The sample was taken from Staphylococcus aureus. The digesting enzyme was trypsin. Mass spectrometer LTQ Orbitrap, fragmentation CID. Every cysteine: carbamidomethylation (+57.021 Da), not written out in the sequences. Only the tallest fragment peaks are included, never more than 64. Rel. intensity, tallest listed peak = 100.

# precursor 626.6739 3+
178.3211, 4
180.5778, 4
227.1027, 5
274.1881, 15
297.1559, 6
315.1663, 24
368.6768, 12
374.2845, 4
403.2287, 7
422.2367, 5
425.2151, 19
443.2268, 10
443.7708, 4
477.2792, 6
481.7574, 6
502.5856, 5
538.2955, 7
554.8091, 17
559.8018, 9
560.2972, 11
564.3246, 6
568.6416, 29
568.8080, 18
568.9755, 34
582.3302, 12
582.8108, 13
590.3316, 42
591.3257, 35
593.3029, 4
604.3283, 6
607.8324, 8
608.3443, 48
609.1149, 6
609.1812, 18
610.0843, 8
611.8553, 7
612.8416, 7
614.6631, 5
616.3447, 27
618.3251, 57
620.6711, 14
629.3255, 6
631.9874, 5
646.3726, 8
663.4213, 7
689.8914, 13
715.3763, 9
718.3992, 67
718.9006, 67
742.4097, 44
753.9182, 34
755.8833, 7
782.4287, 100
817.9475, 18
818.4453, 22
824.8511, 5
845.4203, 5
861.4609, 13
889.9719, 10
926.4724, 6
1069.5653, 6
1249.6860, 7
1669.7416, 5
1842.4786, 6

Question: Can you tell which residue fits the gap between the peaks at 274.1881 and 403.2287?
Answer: The step is 129.0406; glutamate (E) has residue mass 129.0426 and matches it.

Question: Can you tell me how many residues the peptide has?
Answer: It contains 19 residues.

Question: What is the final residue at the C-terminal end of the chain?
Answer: That is arginine (R).

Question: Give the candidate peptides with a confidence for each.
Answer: VGSAGAGSKPNPLLPEEVR
Certainty: confident

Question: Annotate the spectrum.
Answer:
y2+	274.1881
y3+	403.2287
y5+	629.3255
y6+	742.4097
y10++	582.3302
y11++	646.3726
y12++	689.8914
y13++	718.3992
y14++	753.9182
y15++	782.4287
y16++	817.9475
y17++	861.4609
y18++	889.9719
b4+	315.1663
b6+	443.2268
b9+	715.3763
b11+	926.4724
b13++	568.8080
b14+	1249.6860
b4-H2O+	297.1559
b6-H2O+	425.2151
b13-H2O++	559.8018
b13-NH3++	560.2972
b14-H2O++	616.3447
precursor-H2O+++	620.6711
int(PE)	227.1027
int(PNPL)	422.2367
y13++ isotope	718.9006
y16++ isotope	818.4453

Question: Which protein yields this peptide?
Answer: Transcription termination/antitermination protein NusG (nusG, P0A095), residues 94 to 112.